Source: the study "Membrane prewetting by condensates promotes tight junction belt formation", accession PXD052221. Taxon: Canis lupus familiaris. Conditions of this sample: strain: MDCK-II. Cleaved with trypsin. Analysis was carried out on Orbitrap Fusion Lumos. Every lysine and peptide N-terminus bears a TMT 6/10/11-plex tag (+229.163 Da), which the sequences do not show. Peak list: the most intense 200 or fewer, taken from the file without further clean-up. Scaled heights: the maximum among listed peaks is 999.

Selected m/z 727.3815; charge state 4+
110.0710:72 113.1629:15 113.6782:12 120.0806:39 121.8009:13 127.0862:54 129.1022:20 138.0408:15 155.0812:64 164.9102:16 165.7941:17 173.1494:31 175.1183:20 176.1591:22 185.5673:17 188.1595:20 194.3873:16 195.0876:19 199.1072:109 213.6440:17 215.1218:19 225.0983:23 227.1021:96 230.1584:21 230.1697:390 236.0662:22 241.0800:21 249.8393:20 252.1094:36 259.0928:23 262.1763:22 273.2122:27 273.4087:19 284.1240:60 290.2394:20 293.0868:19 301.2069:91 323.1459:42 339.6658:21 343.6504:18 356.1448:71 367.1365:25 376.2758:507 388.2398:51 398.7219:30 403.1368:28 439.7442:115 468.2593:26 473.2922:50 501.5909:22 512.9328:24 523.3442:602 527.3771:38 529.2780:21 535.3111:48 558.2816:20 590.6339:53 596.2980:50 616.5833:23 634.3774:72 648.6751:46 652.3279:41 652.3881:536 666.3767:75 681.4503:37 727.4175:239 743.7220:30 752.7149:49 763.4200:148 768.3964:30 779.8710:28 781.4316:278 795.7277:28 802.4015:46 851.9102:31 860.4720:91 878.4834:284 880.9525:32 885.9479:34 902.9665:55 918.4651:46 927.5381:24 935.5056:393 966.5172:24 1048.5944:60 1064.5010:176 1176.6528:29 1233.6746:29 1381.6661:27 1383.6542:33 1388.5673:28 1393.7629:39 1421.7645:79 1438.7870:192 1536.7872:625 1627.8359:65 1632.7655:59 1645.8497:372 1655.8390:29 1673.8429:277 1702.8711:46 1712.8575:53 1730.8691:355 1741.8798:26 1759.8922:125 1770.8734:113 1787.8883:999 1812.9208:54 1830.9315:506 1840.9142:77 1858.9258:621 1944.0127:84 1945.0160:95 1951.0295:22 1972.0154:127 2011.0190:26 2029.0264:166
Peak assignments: 110.0710 (immonium H); 120.0806 (immonium F); 127.0862 (internal-GP-CO); 155.0812 (internal-GP); 195.0876 (internal-HG); 199.1072 (internal-PE-CO); 227.1021 (internal-PE); 230.1697 (intact tag); 241.0800 (internal-EE-H2O); 252.1094 (internal-HGG); 259.0928 (internal-EE); 262.1763 (y2^2); 273.2122 (a1); 284.1240 (internal-GPE); 301.2069 (b1); 323.1459 (internal-HGGA); 356.1448 (internal-PEE); 367.1365 (internal-DHGG); 376.2758 (y1); 388.2398 (b2); 439.7442 (y5^2); 468.2593 (y6^2); 473.2922 (internal-DK); 512.9328 (b9^3); 523.3442 (y2); 535.3111 (b3); 634.3774 (y3-H2O); 652.3279 (y19^4); 652.3881 (y3); 763.4200 (y4-H2O); 781.4316 (y4); 802.4015 (b5); 860.4720 (y5-H2O); 878.4834 (y5); 935.5056 (y6); 1048.5944 (y7); 1064.5010 (b7); 1176.6528 (y9); 1233.6746 (y10); 1393.7629 (a8); 1421.7645 (b8); 1536.7872 (b9); 1645.8497 (a10); 1655.8390 (b10-H2O); 1673.8429 (b10); 1702.8711 (a11); 1712.8575 (b11-H2O); 1730.8691 (b11); 1759.8922 (a12); 1770.8734 (b12-NH3); 1787.8883 (b12); 1830.9315 (a13); 1840.9142 (b13-H2O); 1858.9258 (b13); 1944.0127 (a14); 1945.0160 (a14+i); 1972.0154 (b14); 2011.0190 (b15-H2O); 2029.0264 (b15)
First choice: ASFNH(ox)FDKDHGGALGPEEFK, 0.75
Precursor neutral mass: 2905.497 Da